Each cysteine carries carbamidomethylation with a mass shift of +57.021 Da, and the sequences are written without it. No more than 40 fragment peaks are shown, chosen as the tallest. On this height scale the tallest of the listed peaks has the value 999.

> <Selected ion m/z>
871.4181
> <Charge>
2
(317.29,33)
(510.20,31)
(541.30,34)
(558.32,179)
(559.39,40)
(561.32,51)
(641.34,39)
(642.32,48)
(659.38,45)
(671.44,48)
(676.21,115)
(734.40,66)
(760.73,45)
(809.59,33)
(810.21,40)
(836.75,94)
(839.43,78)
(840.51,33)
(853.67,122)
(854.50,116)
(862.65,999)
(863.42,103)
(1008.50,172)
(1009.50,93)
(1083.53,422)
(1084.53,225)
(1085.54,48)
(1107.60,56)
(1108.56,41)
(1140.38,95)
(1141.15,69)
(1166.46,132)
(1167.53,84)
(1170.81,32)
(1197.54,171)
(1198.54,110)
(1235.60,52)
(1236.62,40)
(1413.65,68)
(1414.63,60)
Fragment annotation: 317.29 = y3 +AAR; 561.32 = y5 +ML; 676.21 = y6 +D; 839.43 = y7 +Y; 1083.53 = y9 +PF; 1197.54 = y10 +N; 1413.65 = y12 +SE; 641.34 = b6-H2O; 642.32 = b6-NH3; 862.65 = p-H2O(2+); 840.51 = y7 isotope; 1084.53 = y9 isotope; 1198.54 = y10 isotope; 1414.63 = y12 isotope
Matches:
#1 QSISENPFYDMLAAR, 99%
Mods: none | Share of listed intensity explained: 56% | Cleavages seen: 7 of 14 | Neutral mass: 1740.822 Da | Stretches of unproven order: Q1-I3, S4-E5, P7-F8, M11-L12, A13-R15

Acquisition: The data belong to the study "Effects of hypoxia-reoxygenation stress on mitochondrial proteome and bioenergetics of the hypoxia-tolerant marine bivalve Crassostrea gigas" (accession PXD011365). Sample: Magallana gigas. The sample: material: gill mitochondria; extract: phosphoprotein-enriched mitochondrial proteins. Digestion enzyme: trypsin. Low-resolution MS/MS; allow 0.5 m/z on fragment masses.